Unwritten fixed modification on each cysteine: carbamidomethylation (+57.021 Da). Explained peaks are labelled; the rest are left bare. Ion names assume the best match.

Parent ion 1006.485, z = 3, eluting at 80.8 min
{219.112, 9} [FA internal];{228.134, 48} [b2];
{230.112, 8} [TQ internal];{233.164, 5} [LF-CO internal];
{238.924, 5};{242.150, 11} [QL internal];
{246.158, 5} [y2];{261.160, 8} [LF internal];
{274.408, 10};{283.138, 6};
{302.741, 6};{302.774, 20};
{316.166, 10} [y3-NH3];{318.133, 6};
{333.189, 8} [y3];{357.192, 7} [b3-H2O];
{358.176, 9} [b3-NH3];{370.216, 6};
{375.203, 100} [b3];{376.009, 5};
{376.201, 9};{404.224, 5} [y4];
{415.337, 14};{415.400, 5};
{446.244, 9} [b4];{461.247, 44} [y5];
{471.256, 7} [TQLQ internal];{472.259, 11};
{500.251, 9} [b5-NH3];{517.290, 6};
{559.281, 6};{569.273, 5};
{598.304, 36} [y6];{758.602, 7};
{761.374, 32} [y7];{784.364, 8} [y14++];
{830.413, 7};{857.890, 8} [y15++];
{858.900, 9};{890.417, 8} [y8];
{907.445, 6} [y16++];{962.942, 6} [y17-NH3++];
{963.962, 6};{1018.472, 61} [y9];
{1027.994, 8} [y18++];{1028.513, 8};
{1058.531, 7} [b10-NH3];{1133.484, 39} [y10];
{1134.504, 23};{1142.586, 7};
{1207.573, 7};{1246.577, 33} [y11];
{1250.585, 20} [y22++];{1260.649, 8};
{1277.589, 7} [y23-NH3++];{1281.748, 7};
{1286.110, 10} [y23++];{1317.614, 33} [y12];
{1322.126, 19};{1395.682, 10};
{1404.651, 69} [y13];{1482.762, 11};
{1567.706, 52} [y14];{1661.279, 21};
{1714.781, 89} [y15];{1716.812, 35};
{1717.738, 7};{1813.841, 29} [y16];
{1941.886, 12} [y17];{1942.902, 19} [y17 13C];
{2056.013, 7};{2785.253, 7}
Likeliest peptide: NLFAASETQLQVFYSALDQEYHGASAR as its M+1 isotope
Probability correct: 80%
Precursor neutral mass: 3016.433 Da (M+1 peak)

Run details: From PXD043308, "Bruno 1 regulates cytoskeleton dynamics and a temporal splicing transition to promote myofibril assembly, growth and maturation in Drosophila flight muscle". Source organism: Drosophila melanogaster. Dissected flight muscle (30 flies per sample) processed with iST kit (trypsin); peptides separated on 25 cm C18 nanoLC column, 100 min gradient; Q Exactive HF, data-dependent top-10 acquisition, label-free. Sample conditions: material: flight muscle. Enzyme: trypsin. Note that the data were acquired on Q Exactive HF with HCD fragmentation.